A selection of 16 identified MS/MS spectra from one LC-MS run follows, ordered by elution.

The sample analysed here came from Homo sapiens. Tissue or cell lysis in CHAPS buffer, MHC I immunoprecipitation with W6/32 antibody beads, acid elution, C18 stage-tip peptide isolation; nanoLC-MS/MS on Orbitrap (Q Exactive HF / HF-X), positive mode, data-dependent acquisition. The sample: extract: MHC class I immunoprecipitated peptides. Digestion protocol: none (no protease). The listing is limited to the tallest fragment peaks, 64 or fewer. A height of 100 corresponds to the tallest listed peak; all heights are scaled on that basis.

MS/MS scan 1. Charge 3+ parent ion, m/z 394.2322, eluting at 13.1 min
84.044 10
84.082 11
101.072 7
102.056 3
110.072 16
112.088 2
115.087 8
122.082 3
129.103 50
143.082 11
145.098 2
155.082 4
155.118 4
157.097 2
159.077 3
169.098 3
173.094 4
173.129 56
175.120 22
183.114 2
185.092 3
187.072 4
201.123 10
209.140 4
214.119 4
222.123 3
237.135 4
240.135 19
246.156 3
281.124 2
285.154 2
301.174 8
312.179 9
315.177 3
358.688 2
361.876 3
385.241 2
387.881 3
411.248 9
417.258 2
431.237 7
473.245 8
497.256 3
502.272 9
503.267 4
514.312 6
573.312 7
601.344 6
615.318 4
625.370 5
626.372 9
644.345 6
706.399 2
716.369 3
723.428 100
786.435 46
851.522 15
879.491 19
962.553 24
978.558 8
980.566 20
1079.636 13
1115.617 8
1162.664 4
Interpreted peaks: y1 (175.120) | y2 (312.179) | y3 (411.248) | y5 (626.372) | y6 (723.428) | y7 (851.522) | y8 (980.566) | y9 (1079.636) | b2 (201.123) | y6-NH3 (706.399) | y7-H2O++ (417.258) | y8-H2O (962.553) | b2-H2O (183.114) | a2 (173.129) | internal PS-CO (157.097) | internal PS (185.092) | internal VH-CO (209.140) | internal VH (237.135) | imm. E-H2O (84.044) | imm. K-NH3 (84.082) | imm. E (102.056) | imm. H (110.072) | imm. R-NH3 (112.088)
Rank 1: TVEKPSKVHR, almost certain, 99%
Molecular formula: C51H89N17O15 | Calculated mass: 1179.6724 Da | Protein match: Nuclear pore complex protein Nup155 (NUP155, O75694) | Residues: 401-410 | Stretches of unproven order: S6-K7

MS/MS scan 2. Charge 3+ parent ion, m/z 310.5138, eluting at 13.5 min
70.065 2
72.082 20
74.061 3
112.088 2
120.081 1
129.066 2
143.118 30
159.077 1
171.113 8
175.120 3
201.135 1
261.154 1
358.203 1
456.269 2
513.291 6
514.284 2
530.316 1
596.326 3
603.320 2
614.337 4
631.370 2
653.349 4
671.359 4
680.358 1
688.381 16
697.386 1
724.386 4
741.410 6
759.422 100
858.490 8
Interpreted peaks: y1 (175.120) | y5 (530.316) | y6 (631.370) | y7 (688.381) | y8 (759.422) | y9 (858.490) | b2 (171.113) | y4-NH3 (456.269) | y5-NH3 (513.291) | y6-NH3 (614.337) | y7-NH3 (671.359) | y8-H2O (741.410) | a2 (143.118) | internal AG (129.066) | internal GT (159.077) | imm. V (72.082) | imm. T (74.061) | imm. R-NH3 (112.088)
Rank 1: AVAGTGARAR, almost certain, 99%
Molecular formula: C37H68N16O12 | Calculated mass: 928.5203 Da | Protein match: Armadillo repeat-containing X-linked protein 2 (ARMCX2, Q7L311) | Residues: 45-54 | Stretches of unproven order: G6-A9

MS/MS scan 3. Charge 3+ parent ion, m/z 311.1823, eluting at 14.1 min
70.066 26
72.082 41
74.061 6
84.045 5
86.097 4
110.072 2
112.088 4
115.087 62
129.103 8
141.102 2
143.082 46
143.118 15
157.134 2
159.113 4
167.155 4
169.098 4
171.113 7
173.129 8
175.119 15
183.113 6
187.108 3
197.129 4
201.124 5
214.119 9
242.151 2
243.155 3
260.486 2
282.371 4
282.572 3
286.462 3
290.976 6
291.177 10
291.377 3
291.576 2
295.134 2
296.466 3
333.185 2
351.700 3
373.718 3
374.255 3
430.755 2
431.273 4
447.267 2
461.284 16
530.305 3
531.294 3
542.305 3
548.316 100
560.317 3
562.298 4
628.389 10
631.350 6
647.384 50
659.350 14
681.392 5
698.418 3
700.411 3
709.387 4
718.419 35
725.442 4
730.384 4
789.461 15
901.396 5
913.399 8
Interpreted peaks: y1 (175.119) | y3 (374.255) | y4 (461.284) | y5 (548.316) | y6 (647.384) | y7 (718.419) | y8 (789.461) | y9++ (430.755) | b2 (143.082) | b3 (214.119) | y5-H2O (530.305) | y5-NH3 (531.294) | y7-H2O (700.411) | a2 (115.087) | internal AV-CO (143.118) | internal VS-CO (159.113) | internal VS-H2O (169.098) | internal AV (171.113) | internal VS (187.108) | internal AAV (242.151) | imm. V (72.082) | imm. R-NH3 (112.088)
Rank 1: AAAAVSSAKR, almost certain, 99%
Molecular formula: C38H70N14O13 | Calculated mass: 930.5247 Da | Protein match: 5-formyltetrahydrofolate cyclo-ligase (MTHFS, P49914) | Residues: 2-11 | Stretches of unproven order: A8-K9

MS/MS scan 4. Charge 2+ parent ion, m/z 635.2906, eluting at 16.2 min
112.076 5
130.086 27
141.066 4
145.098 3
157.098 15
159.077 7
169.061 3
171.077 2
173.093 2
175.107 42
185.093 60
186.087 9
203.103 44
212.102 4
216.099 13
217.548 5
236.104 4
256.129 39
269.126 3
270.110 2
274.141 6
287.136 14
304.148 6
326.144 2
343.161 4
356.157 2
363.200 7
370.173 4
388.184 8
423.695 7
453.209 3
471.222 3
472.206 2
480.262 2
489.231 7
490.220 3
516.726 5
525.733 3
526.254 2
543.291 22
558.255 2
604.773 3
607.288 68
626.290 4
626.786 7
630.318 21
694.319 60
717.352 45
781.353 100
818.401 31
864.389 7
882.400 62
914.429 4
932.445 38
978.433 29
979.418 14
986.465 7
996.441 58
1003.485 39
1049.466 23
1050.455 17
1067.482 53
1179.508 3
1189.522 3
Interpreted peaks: y3 (363.200) | y5 (607.288) | y6 (694.319) | y7 (781.353) | y8 (882.400) | y9 (996.441) | y10 (1067.482) | b2 (203.103) | b3 (274.141) | b4 (388.184) | b5 (489.231) | y5-CH4SO (543.291) | y6-CH4SO (630.318) | y7-CH4SO (717.352) | y8-CH4SO (818.401) | y8-H2O (864.389) | y9-CH4SO (932.445) | y9-H2O (978.433) | y9-NH3 (979.418) | y10-CH4SO (1003.485) | y10-H2O (1049.466) | y10-NH3 (1050.455) | y10-NH3++ (525.733) | b2-H2O (185.093) | b3-H2O (256.129) | b4-H2O (370.173) | b5-H2O (471.222) | b5-NH3 (472.206) | b6-H2O (558.255) | a2 (175.107) | parent-H2O++ (626.290) | internal TA-CO (145.098) | internal TA (173.093) | internal AN (186.087) | internal NT (216.099) | internal TAN-H2O (269.126) | internal TAN (287.136)
Rank 1: TTANTSSPM[+15.9949]STR, almost certain, 99%
Molecular formula: C48H84N16O22S | Calculated mass: 1268.5667 Da | Protein match: Uncharacterized protein C11orf24 (C11orf24, Q96F05) | Residues: 219-230 | Stretches of unproven order: P8-M9, S10-R12

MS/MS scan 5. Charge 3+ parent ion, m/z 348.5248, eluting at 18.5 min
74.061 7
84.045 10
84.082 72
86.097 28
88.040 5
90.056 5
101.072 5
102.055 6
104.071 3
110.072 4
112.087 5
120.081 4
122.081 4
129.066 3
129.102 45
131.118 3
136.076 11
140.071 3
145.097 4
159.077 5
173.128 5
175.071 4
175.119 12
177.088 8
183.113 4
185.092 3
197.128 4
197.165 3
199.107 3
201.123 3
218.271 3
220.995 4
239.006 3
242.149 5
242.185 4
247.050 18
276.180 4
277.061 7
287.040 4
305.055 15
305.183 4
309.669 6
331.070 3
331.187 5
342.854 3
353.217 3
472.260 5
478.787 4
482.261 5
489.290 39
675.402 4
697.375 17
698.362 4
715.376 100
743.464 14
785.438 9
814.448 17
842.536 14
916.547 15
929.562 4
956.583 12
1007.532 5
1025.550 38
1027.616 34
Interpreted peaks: y1 (175.119) | y4 (489.290) | y5++ (309.669) | y6 (715.376) | y7 (814.448) | y4-NH3 (472.260) | y6-H2O (697.375) | y6-NH3 (698.362) | a1 (101.072) | parent-NH3+++ (342.854) | imm. T (74.061) | imm. E-H2O (84.045) | imm. E (102.055) | imm. R-NH3 (112.087)
Rank 1: QTVPEARSR, highly likely, 95%
Molecular formula: C42H74N16O15 | Calculated mass: 1042.5520 Da | Protein match: Transcription factor JunB (JUNB, P17275) | Residues: 244-252 | Stretches of unproven order: Q1-T2, A6-S8

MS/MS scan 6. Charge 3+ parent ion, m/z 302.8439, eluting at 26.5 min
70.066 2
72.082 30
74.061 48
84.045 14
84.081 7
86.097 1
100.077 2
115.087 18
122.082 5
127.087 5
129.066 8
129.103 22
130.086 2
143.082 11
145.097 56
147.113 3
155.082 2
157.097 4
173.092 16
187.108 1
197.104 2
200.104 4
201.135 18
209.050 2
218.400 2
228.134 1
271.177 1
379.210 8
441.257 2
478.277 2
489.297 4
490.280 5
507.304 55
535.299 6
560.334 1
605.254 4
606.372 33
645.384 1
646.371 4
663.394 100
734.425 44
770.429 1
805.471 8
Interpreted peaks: y1 (147.113) | y1++ (74.061) | y4 (507.304) | y5 (606.372) | y6 (663.394) | y7 (734.425) | y8 (805.471) | b2 (173.092) | y1-H2O (129.103) | y1-NH3 (130.086) | y4-H2O (489.297) | y4-NH3 (490.280) | y6-NH3 (646.371) | b2-H2O (155.082) | a2 (145.097) | internal AA-CO (115.087) | internal AG (129.066) | internal AA (143.082) | internal GV (157.097) | internal AAG (200.104) | internal AGV (228.134) | imm. V (72.082) | imm. K-NH3 (84.081)
Rank 1: TAAGVGRFK, almost certain, 99%
Molecular formula: C40H67N13O11 | Calculated mass: 905.5083 Da | Protein match: Transducin beta-like protein 3 (TBL3, Q12788) | Residues: 4-12 | Stretches of unproven order: G6-F8

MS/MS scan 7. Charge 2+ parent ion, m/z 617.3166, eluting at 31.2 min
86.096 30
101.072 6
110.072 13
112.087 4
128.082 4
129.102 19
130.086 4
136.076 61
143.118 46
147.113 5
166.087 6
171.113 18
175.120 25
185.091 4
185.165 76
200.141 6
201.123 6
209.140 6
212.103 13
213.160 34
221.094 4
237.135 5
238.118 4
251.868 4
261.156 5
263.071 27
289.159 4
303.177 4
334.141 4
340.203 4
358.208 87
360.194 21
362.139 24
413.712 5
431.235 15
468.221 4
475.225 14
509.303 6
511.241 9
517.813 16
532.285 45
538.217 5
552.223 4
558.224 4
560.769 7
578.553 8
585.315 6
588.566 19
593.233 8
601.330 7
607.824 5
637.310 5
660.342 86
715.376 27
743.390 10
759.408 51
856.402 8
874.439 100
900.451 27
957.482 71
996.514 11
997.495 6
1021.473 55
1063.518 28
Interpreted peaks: y1 (175.120) | y2 (303.177) | y3 (431.235) | y4 (532.285) | y5 (660.342) | y6 (759.408) | y7 (874.439) | y8 (1021.473) | y8++ (511.241) | y9++ (560.769) | b2 (213.160) | b3 (360.194) | b4 (475.225) | a2 (185.165) | parent-CH4SO++ (585.315) | internal M[+15.9949]D (263.071) | internal VM[+15.9949]D (362.139) | imm. L/I (86.096) | imm. Q (101.072) | imm. R-NH3 (112.087)
Rank 1: LVM[+15.9949]DVQTQQR, almost certain, 99%
Molecular formula: C50H88N16O18S | Calculated mass: 1232.6183 Da | Protein match: Cytosolic arginine sensor for mTORC1 subunit 2 (CASTOR2, A6NHX0) | Residues: 240-249 | Stretches of unproven order: none

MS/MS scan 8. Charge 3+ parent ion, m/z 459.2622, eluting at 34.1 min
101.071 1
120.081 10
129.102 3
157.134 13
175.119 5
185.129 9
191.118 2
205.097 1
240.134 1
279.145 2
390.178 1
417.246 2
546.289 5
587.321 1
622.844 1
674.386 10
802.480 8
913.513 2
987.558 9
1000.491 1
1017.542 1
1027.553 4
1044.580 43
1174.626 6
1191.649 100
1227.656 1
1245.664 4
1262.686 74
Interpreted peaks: y1 (175.119) | y3 (417.246) | y4 (546.289) | y5 (674.386) | y6 (802.480) | y8 (987.558) | y9 (1044.580) | y10 (1191.649) | y11 (1262.686) | b2 (185.129) | y7-NH3 (913.513) | y9-NH3 (1027.553) | y10-NH3 (1174.626) | y10-H2O++ (587.321) | y11-NH3 (1245.664) | y11-H2O++ (622.844) | a2 (157.134) | internal FG (205.097) | internal FGGQ (390.178) | imm. Q (101.071) | imm. F (120.081)
Rank 1: IAFGGQKKELER, almost certain, 99%
Molecular formula: C61H102N18O18 | Calculated mass: 1374.7619 Da | Protein match: ATP-dependent translocase ABCB1 (ABCB1, P08183) | Residues: 265-276 | Stretches of unproven order: G5-Q6, L10-E11

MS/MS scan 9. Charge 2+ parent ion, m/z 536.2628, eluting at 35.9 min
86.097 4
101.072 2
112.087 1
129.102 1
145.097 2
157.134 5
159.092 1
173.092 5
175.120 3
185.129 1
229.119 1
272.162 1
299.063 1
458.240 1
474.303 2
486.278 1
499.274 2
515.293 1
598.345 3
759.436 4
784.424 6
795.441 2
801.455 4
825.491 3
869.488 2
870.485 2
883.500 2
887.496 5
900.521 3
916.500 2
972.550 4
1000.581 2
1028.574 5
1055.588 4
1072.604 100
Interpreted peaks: y1 (175.120) | y4 (474.303) | y7 (795.441) | imm. R-NH3 (112.087)
Rank 1: EM[+15.9949]TGYVVTR, highly likely, 90%
Molecular formula: C45H74N12O16S | Calculated mass: 1070.5066 Da | Stretches of unproven order: E1-M2, T3-Y5, V6-T8
Probable second peptide in the scan: ALQKRLDEV (2+), giving b2 (185.129) | y6 (759.436) | b7 (825.491) | y7 (887.496) | y8 (1000.581)

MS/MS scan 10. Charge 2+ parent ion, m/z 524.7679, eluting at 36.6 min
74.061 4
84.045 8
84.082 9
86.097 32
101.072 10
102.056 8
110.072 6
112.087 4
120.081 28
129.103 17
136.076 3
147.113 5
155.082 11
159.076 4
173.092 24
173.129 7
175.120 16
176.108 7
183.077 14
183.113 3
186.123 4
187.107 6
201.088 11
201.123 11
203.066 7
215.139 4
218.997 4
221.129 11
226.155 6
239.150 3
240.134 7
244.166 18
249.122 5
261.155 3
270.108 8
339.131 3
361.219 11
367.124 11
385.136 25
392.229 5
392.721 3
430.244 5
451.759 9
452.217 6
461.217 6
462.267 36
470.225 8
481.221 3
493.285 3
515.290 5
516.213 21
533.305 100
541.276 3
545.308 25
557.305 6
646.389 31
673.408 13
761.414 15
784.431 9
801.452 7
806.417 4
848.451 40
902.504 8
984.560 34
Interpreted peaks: y1 (175.120) | y3 (361.219) | y4 (462.267) | y5 (533.305) | y6 (646.389) | y7 (761.414) | y8 (848.451) | b2 (201.088) | y5-H2O (515.290) | b2-H2O (183.077) | b3-H2O (270.108) | b4-H2O (385.136) | a1 (102.056) | a2 (173.092) | internal AS (159.076) | internal SV (187.107) | internal SD (203.066) | imm. T (74.061) | imm. E-H2O (84.045) | imm. L/I (86.097) | imm. R-NH3 (112.087)
Rank 1: EASDIATSVR, almost certain, 99%
Molecular formula: C42H73N13O18 | Calculated mass: 1047.5197 Da | Protein match: RUN and FYVE domain-containing protein 1 (RUFY1, Q96T51) | Residues: 186-195 | Stretches of unproven order: E1-A2, S8-V9

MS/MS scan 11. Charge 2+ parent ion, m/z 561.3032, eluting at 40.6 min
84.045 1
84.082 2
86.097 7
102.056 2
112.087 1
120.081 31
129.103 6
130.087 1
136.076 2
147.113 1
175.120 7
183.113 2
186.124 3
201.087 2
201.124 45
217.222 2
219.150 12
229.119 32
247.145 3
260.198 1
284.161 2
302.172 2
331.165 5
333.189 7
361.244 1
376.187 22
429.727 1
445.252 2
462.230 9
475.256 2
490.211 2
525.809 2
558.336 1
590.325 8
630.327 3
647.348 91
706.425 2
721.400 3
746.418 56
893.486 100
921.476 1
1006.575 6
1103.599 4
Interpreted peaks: y1 (175.120) | y3 (333.189) | y4 (462.230) | y5 (590.325) | y6 (647.348) | y7 (746.418) | y8 (893.486) | y9 (1006.575) | b2 (229.119) | b3 (376.187) | b4 (475.256) | y6-NH3 (630.327) | a2 (201.124) | internal GK (186.124) | internal FV-CO (219.150) | internal FV (247.145) | imm. E-H2O (84.045) | imm. K-NH3 (84.082) | imm. L/I (86.097) | imm. E (102.056) | imm. R-NH3 (112.087) | imm. F (120.081)
Rank 1: DIFVGKEGTR, almost certain, 99%
Molecular formula: C49H80N14O16 | Calculated mass: 1120.5877 Da | Stretches of unproven order: G8-T9

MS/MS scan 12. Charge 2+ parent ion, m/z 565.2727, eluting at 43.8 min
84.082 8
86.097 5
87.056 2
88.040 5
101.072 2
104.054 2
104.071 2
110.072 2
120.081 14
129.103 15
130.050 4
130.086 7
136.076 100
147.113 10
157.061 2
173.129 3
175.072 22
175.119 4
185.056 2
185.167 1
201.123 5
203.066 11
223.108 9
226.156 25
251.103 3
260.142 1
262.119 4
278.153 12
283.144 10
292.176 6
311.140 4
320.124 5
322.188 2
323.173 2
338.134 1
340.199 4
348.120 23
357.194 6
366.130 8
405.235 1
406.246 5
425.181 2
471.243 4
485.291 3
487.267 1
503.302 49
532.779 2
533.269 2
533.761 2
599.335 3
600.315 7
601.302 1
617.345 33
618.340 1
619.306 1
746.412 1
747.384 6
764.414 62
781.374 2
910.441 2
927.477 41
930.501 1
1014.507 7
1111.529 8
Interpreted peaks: y1 (147.113) | y2 (278.153) | y3 (406.246) | y4 (503.302) | y5 (617.345) | y6 (764.414) | y7 (927.477) | y8 (1014.507) | b2 (203.066) | b3 (366.130) | y1-H2O (129.103) | y1-NH3 (130.086) | y2-H2O (260.142) | y4-H2O (485.291) | y5-NH3 (600.315) | y6-NH3 (747.384) | b2-H2O (185.056) | b3-H2O (348.120) | a1 (88.040) | a2 (175.072) | a3 (338.134) | internal SY-CO (223.108) | internal PK (226.156) | internal SY (251.103) | internal FN (262.119) | internal YF-CO (283.144) | internal YF (311.140) | internal NPK (340.199) | internal PKM (357.194) | internal YFN (425.181) | internal NPKM (471.243) | internal FNPK (487.267) | imm. K-NH3 (84.082) | imm. N (87.056) | imm. M (104.054) | imm. F (120.081) | imm. Y (136.076)
Rank 1: DSYFNPKMK, almost certain, 99%
Molecular formula: C51H76N12O15S | Calculated mass: 1128.5274 Da | Protein match: tRNA (guanine(27)-N(2))-dimethyltransferase (TRMT1L, Q7Z2T5) | Residues: 249-257 | Stretches of unproven order: none

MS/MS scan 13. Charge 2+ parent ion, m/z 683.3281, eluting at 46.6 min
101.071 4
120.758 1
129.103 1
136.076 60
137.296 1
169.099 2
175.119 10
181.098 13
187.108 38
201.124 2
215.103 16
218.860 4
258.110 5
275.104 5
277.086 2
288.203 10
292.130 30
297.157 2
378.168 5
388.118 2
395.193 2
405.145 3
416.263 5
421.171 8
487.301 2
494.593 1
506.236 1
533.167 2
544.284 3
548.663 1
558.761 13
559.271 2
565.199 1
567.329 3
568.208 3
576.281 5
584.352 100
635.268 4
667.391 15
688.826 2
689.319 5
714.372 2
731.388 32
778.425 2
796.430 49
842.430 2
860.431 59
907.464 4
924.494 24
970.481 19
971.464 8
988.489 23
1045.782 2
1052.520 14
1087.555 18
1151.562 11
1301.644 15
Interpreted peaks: y1 (175.119) | y2 (288.203) | y3 (416.263) | y4 (487.301) | y5 (584.352) | y6 (731.388) | y7 (860.431) | y8 (988.489) | y9 (1151.562) | y9++ (576.281) | b2 (215.103) | b3 (378.168) | b5 (635.268) | y5-NH3 (567.329) | y6-CH4SO (667.391) | y7-CH4SO (796.430) | y8-CH4SO (924.494) | y8-H2O (970.481) | y8-NH3 (971.464) | y9-CH4SO (1087.555) | y9-CH4SO++ (544.284) | a2 (187.108) | internal PA (169.099) | internal QE (258.110) | internal EM[+15.9949] (277.086) | internal YQ (292.130) | internal PAQ (297.157) | internal QEM[+15.9949] (405.145) | internal YQE (421.171) | internal YQEM[+15.9949] (568.208) | imm. Q (101.071) | imm. Y (136.076)
Rank 1: DVYQEM[+15.9949]PAQLR, almost certain, 99%
Molecular formula: C58H92N16O20S | Calculated mass: 1364.6395 Da | Protein match: 2-oxoisovalerate dehydrogenase subunit alpha, mitochondrial (BCKDHA, P12694) | Residues: 411-421 | Stretches of unproven order: D1-V2

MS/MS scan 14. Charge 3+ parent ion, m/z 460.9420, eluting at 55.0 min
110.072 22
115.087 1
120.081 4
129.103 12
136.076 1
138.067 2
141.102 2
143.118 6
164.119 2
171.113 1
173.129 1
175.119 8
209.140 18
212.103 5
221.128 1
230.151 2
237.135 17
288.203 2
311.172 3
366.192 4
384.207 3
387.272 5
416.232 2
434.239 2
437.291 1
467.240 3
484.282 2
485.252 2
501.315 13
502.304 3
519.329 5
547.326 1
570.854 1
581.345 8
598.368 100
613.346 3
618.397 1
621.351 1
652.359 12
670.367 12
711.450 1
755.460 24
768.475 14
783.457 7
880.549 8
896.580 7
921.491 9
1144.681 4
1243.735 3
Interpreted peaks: y1 (175.119) | y2 (288.203) | y3 (387.272) | y4 (501.315) | y5 (598.368) | y6 (711.450) | y7 (768.475) | y10 (1144.681) | b2 (237.135) | b3 (384.207) | b4 (485.252) | b5 (613.346) | b6 (670.367) | b7 (783.457) | y5-NH3 (581.345) | b3-H2O (366.192) | b4-H2O (467.240) | b6-H2O (652.359) | a2 (209.140) | a7 (755.460) | internal GI-CO (143.118) | internal GI (171.113) | internal PN (212.103) | internal TK (230.151) | internal PNV (311.172) | internal FTKG (434.239) | imm. H (110.072) | imm. F (120.081)
Rank 1: HVFTKGIPNVLR, almost certain, 99%
Molecular formula: C64H105N19O15 | Calculated mass: 1379.8038 Da | Protein match: Cytochrome b-c1 complex subunit 8 (UQCRQ, O14949) | Residues: 29-40 | Stretches of unproven order: H1-V2

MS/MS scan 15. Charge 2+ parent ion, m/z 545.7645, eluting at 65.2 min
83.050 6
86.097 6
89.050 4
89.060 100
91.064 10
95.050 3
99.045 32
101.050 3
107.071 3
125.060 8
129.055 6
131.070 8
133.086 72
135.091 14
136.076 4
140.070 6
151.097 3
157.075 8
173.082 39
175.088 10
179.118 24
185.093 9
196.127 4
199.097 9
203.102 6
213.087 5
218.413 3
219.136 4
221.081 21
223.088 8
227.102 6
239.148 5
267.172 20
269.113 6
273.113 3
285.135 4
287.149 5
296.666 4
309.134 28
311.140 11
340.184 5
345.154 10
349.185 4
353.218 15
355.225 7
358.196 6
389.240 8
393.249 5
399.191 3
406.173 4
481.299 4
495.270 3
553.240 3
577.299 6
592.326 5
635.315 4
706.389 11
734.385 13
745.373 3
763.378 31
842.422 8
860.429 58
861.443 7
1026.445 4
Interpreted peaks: y2 (269.113) | y3 (406.173) | y4 (553.240) | y6 (763.378) | y7 (860.429) | y6-H2O (745.373) | y7-H2O (842.422) | b2-H2O (213.087) | a2 (203.102) | imm. L/I (86.097) | imm. Y (136.076)
Rank 1: ETPPLFHSY, almost certain, 99%
Molecular formula: C52H71N11O15 | Calculated mass: 1089.5131 Da | Protein match: Kinesin-like protein KIF24 (KIF24, Q5T7B8) | Residues: 803-811 | Stretches of unproven order: E1-T2, P4-L5, S8-Y9

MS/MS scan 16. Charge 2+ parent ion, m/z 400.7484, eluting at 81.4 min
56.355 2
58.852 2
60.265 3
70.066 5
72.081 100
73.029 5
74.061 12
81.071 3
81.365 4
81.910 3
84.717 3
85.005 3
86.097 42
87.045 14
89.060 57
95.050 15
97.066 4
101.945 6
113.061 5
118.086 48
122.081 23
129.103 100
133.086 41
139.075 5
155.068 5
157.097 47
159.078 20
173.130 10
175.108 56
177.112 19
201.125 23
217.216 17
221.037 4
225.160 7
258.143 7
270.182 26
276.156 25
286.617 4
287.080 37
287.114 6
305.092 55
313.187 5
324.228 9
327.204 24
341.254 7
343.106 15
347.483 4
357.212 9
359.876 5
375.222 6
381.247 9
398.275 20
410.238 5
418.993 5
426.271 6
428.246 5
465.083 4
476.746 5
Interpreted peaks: y1 (118.086) | y2 (175.108) | y3 (276.156) | y4 (375.222) | b2 (157.097) | b3 (270.182) | b4 (327.204) | b5 (426.271) | y3-H2O (258.143) | y4-H2O (357.212) | a2 (129.103) | a5 (398.275) | internal TG (159.078) | internal VT-CO (173.130) | internal VT (201.125) | imm. V (72.081) | imm. T (74.061) | imm. L/I (86.097)
Rank 1: GVLGVVTGV, almost certain, 99%
Molecular formula: C36H65N9O11 | Calculated mass: 799.4804 Da | Protein match: Adenylyltransferase and sulfurtransferase MOCS3 (MOCS3, O95396) | Residues: 243-251 | Stretches of unproven order: G1-V2